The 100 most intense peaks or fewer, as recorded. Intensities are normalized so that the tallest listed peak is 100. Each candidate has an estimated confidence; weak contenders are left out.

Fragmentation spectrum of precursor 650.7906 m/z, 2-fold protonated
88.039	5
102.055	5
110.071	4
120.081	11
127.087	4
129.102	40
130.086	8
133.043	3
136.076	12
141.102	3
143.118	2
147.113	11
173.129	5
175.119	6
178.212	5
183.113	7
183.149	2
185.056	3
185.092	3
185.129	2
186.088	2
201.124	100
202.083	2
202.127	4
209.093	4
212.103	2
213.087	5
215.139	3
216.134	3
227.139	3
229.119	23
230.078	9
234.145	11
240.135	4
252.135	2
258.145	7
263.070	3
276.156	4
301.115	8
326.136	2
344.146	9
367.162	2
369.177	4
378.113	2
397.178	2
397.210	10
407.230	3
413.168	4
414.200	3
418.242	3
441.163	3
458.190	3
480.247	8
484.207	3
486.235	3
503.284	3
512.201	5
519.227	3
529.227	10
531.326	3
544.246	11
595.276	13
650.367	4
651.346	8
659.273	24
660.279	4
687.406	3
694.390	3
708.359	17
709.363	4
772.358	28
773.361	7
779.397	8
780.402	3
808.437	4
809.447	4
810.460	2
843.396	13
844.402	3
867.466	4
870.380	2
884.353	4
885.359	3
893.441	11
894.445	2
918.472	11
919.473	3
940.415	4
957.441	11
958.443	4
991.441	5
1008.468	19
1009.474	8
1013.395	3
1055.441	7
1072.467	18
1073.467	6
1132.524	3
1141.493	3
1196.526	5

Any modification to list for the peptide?
Yes, the peptide bears oxidation on M8.

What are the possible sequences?
DLDNALDM[Oxidation]YSK
Confidence: near certain

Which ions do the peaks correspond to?
201.124 is a_2; 129.102 is y_1-H2O; 772.358 is y_6; 659.273 is y_5; 229.119 is b_2; 1008.468 is y_9-CH4SO; 1072.467 is y_9; 708.359 is y_6-CH4SO; 595.276 is y_5-CH4SO; 843.396 is y_7; 136.076 is Imm-Y; 957.441 is y_8; 544.246 is y_4; 147.113 is y_1; 234.145 is y_2; 893.441 is y_8-CH4SO; 397.210 is y_3; 529.227 is b_5; 344.146 is b_3; 230.078 is internal DN; 130.086 is y_1-NH3; 779.397 is y_7-CH4SO; 480.247 is y_4-CH4SO; 1009.474 is y_9-CH4SO M+1; 301.115 is internal DNA; 1055.441 is y_9-NH3; 773.361 is y_6 M+1; 1073.467 is y_9 M+1; 88.039 is a_1; 512.201 is b_5-NH3; 709.363 is y_6-CH4SO M+1; 940.415 is y_8-NH3; 958.443 is y_8 M+1; 660.279 is y_5 M+1; 202.127 is a_2 M+1; 263.070 is internal DM[Oxidation]; 414.200 is internal LDNA; 441.163 is b_4-NH3; 844.402 is y_7 M+1; 780.402 is y_7-CH4SO M+1; 458.190 is b_4; 216.134 is y_2-H2O; 202.083 is internal DN-CO; 326.136 is b_3-H2O; 894.445 is y_8-CH4SO M+1; 186.088 is internal NA; 185.129 is internal AL

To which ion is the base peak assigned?
The peak at m/z 201.124 comes from a_2, that is, the first 2 residues (DL), charge 1+, minus CO.